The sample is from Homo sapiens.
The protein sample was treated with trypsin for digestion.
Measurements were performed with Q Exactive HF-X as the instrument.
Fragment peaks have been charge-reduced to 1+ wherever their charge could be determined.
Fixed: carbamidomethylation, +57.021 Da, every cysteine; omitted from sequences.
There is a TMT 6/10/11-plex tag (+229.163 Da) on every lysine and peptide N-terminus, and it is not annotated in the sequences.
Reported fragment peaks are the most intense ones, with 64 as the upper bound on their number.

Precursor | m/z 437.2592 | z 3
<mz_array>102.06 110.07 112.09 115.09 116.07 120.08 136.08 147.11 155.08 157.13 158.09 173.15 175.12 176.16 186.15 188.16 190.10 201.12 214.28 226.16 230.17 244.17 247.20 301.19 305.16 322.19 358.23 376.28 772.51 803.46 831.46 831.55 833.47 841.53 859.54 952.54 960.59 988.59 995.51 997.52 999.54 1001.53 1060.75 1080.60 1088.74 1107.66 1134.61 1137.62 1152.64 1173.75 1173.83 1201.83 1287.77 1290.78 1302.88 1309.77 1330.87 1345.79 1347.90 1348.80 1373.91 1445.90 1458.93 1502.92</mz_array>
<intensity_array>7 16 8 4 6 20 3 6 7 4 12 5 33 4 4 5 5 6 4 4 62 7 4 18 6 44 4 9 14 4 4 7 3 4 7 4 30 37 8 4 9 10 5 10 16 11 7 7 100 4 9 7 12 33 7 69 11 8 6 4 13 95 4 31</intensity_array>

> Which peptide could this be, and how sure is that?
1. GAGKSEFR, 99%

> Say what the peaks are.
- 1309.77: parent
- 230.17: tag ion
- 322.19: y(2)
- 988.59: b(6)
- 175.12: y(1)
- 960.59: a(6)
- 120.08: imm F
- 772.51: b(4)
- 158.09: y(1)-NH3
- 112.09: imm R-NH3
- 831.55: a(5)
- 102.06: imm E
- 859.54: b(5)
- 305.16: y(2)-NH3
- 358.23: b(2)
- 952.54: y(6)
- 841.53: b(5)-H2O

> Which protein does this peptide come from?
KRR1 small subunit processome component homolog (KRR1, Q13601), residues 12 to 19.